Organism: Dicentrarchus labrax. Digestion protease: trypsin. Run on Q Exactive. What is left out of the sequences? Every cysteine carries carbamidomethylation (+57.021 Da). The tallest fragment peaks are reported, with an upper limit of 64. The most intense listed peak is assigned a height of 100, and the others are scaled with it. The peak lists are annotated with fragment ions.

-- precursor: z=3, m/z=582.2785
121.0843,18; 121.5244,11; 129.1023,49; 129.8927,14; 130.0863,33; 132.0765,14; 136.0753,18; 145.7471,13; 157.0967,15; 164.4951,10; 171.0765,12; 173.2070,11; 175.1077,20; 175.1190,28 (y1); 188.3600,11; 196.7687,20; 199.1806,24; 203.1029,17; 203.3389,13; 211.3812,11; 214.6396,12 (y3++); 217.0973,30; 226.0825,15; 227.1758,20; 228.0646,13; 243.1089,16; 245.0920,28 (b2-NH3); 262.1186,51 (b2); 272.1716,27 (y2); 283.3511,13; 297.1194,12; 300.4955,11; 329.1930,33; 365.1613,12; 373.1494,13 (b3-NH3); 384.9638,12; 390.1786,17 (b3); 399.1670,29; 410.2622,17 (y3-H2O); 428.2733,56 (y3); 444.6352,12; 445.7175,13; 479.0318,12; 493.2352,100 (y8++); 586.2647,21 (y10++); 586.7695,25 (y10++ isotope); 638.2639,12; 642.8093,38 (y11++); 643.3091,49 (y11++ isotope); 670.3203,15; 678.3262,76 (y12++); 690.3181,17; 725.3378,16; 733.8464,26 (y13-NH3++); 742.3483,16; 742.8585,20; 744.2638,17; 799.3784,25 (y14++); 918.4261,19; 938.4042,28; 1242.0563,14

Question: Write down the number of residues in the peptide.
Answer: Peptide length = 15 residues.

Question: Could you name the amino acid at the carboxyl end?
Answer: Residue: arginine (R).

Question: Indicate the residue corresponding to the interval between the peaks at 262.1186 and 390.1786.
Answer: Spacing 128.0600 -> glutamine (Q), residue mass 128.0586.

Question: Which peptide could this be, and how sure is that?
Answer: FNQALADHSMSDRPR (99%)